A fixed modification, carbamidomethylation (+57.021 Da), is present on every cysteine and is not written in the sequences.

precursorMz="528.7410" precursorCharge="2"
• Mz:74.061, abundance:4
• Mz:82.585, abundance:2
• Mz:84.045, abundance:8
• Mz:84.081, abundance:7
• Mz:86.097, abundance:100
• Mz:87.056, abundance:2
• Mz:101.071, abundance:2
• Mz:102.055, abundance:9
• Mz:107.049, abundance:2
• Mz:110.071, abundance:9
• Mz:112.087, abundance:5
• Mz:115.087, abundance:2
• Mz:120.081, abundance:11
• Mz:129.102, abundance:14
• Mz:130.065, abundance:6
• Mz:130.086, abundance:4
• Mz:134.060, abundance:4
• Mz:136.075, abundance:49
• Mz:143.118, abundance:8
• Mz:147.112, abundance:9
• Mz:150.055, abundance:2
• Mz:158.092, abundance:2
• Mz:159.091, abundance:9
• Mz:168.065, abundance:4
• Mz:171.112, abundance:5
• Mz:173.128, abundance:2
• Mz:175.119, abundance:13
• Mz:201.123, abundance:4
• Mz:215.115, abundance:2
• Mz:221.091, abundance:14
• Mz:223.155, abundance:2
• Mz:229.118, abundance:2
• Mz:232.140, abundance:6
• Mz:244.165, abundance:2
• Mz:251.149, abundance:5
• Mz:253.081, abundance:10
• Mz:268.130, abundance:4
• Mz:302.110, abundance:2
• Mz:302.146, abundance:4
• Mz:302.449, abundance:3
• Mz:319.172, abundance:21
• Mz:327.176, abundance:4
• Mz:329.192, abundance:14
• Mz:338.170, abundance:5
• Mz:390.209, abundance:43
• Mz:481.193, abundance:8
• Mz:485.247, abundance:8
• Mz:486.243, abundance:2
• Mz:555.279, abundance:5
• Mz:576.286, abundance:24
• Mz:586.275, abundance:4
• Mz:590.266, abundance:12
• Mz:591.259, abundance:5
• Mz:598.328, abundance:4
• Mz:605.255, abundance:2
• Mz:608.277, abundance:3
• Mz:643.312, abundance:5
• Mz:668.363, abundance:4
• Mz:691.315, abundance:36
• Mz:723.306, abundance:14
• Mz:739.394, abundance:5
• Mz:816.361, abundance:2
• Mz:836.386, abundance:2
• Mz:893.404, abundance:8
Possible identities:
  YGIDW[Dioxidation]ASGR - 50%
Ion assignments:
86.097 imm(L/I)
112.087 imm(R-NH3)
136.075 imm(Y)
143.118 GI-CO internal
158.092 y1-NH3+
159.091 imm(W)
171.112 GI internal
175.119 y1+
201.123 ID-CO internal
215.115 y2-NH3+
221.091 b2+
229.118 ID internal
232.140 y2+
302.146 y3-NH3+
319.172 y3+
390.209 y4+
590.266 y5-H2O+
608.277 y5+
723.306 y6+
836.386 y7+
893.404 y8+

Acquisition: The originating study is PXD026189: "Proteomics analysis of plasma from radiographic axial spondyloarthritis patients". Sample species: Homo sapiens. Enzymatic digestion was performed using trypsin. For these measurements the instrument was Q Exactive HF.